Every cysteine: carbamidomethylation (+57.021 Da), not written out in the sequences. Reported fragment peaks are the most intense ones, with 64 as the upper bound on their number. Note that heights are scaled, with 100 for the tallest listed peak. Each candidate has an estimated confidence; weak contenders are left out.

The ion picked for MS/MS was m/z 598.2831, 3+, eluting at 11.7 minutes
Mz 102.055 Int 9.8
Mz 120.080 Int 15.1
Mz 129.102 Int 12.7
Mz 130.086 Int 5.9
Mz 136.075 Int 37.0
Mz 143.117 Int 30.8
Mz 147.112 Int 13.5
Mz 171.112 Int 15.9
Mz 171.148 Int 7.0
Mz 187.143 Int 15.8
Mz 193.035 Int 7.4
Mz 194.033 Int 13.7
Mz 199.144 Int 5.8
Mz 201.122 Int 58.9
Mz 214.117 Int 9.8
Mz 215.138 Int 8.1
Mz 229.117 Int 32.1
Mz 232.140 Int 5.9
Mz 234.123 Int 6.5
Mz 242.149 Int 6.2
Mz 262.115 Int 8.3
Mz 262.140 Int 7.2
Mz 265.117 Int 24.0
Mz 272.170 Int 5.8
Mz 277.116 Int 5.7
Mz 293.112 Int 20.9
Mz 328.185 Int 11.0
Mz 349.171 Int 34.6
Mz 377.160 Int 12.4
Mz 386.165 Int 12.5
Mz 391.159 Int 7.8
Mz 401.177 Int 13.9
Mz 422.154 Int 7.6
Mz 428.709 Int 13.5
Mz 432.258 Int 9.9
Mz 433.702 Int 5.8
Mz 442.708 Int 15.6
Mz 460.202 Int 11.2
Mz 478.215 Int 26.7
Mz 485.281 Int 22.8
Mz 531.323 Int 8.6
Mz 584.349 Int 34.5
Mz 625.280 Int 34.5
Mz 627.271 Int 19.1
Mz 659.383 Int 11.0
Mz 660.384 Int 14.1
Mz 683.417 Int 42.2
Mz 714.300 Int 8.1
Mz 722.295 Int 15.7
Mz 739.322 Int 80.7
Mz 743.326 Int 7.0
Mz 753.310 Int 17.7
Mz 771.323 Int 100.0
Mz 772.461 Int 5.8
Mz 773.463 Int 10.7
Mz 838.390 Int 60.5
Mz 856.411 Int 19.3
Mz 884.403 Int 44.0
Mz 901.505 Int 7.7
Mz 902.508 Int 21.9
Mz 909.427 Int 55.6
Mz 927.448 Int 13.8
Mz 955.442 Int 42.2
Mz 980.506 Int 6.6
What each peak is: 147.11 [y1 +K], 262.14 [y2 +D], 349.17 [y3 +S], 478.22 [y4 +E], 625.28 [y5 +F], 739.32 [y6 +N], 838.39 [y7 +V], 909.43 [y8 +A], 401.18 [b3 +ERD], 627.27 [b5 +PE], 714.30 [b6 +S], 771.32 [b7 +G], 386.17 [b7^2+], 884.40 [b8 +L], 442.71 [b8^2+], 955.44 [b9 +A], 129.10 [y1-18], 130.09 [y1-17], 460.20 [y4-18], 722.30 [y6-17], 753.31 [b7-18], 377.16 [b7-18^2+], 433.70 [b8-18^2+], 102.06 [a1], 743.33 [a7], 856.41 [a8], 927.45 [a9], 143.12 [int GL-28], 171.11 [int GL], 214.12 [int VN], 234.12 [int NF-28], 242.15 [int GLA], 262.12 [int NF], 277.12 [int FE], 391.16 [int NFE], 120.08 [immonium F]
ID: ERDPESGLAVNFESDK [99%]
Molecular formula: C75H117N21O30
Mass error: -0.0 ppm
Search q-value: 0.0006
Protein match: Multifunctional protein pyr1-3 (pyr1-3, P20054)
Protein positions: 74-89
Organism: Dictyostelium discoideum
Precursor neutral mass: 1791.827 Da
Stretches of unproven order: E1-D3, P4-E5
Probable second peptide in the scan: YEELQVTVGR/2 at m/z 597.31, with 232.14 [y2], 293.11 [b2], 422.15 [b3], 432.26 [y4], 531.32 [y5], 659.38 [y6], 772.46 [y7], 901.51 [y8]

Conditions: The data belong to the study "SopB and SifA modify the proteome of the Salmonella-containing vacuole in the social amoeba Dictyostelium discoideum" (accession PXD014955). The study covers Dictyostelium discoideum and Salmonella enterica subsp. enterica serovar Typhimurium str. 14028S. The study asks how the Salmonella Typhimurium effectors SopB and SifA remodel the Salmonella-containing vacuole in the amoeba Dictyostelium discoideum. Fractions enriched in the vacuoles were isolated from amoebae infected with wild-type, sopB or sifA bacteria and analysed by gel-fractionated shotgun proteomics. Conditions of this sample: fraction: gel slice 2. Cleaved with trypsin. Instrument and fragmentation method: Q Exactive, HCD.